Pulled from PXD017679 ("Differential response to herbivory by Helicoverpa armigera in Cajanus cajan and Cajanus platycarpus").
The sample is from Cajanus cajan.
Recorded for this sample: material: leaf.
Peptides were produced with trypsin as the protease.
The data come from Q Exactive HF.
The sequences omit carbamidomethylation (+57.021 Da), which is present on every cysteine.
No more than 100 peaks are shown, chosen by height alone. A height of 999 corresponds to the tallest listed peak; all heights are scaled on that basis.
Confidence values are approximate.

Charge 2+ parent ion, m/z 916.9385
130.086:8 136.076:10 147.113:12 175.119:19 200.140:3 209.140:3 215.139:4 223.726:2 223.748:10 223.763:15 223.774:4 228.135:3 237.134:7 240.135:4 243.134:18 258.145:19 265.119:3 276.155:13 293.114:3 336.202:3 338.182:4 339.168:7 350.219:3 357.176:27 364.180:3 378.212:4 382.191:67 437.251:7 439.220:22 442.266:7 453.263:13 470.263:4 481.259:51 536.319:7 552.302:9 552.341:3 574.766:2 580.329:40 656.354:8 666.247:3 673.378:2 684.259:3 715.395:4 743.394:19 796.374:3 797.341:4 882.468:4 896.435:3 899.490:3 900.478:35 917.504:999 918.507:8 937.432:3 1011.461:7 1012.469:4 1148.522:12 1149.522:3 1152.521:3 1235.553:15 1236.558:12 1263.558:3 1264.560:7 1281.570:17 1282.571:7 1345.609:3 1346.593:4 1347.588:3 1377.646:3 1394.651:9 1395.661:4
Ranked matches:
1) IENLQSHDNTEIYEK: secure
Calculated mass: 1831.8588 Da; Precursor error: +2.0 ppm; Bonds covered: 12 of 14; Order not shown by the fragments: I1-E2, N9-T10
Peak identities: 130.086: y1-NH3, 136.076: Imm-Y, 147.113: y1, 215.139: a2, 243.134: b2, 258.145: y2-H2O, 276.155: y2, 339.168: b3-H2O, 357.176: b3, 439.220: y3, 442.266: a4, 470.263: b4, 552.302: y4, 574.766: y9²⁺, 896.435: y7, 937.432: b8, 1011.461: y8, 1012.469: y8 M+1, 1148.522: y9, 1149.522: y9 M+1, 1152.521: b10, 1235.553: y10, 1236.558: y10 M+1, 1263.558: b11-H2O, 1281.570: b11, 1282.571: b11 M+1, 1345.609: y11-H2O, 1346.593: y11-NH3, 1347.588: y11-NH3 M+1, 1394.651: b12, 1395.661: b12 M+1